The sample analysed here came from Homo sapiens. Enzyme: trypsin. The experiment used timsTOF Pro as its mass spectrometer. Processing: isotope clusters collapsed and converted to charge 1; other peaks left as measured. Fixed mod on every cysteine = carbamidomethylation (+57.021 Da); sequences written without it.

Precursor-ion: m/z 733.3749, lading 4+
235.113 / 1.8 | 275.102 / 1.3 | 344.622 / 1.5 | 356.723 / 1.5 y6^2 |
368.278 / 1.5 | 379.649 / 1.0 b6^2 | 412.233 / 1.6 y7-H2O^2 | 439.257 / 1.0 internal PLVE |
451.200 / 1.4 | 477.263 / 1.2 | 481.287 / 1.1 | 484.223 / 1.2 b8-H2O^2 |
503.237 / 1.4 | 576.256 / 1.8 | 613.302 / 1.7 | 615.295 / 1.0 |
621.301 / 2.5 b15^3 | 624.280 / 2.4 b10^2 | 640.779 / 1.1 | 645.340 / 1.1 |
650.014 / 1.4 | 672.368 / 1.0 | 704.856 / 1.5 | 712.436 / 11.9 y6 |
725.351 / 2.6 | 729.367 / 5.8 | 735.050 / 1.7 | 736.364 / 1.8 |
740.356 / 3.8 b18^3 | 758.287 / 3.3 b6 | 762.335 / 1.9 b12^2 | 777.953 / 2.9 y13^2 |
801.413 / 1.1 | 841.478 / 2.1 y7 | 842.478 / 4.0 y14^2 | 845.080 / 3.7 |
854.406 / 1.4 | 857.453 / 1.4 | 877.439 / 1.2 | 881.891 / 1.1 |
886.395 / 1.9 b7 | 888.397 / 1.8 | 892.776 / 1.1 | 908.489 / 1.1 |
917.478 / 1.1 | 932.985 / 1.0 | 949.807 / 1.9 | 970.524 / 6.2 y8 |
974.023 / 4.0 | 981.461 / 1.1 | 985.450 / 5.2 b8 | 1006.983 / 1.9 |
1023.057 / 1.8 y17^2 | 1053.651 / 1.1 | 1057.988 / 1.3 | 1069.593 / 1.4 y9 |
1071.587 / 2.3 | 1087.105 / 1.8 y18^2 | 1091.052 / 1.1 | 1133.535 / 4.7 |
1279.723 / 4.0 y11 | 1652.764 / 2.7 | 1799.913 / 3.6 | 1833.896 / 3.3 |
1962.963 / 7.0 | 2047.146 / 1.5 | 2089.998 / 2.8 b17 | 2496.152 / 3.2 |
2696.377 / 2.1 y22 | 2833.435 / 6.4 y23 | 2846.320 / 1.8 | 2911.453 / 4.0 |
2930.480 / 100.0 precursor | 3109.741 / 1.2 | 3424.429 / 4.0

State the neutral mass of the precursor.
2929.470 Da = 4 × (m/z − 1.00728).

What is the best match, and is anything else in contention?
#1 PHECYAKVFDEFKPLVEEPQNLIK	0.99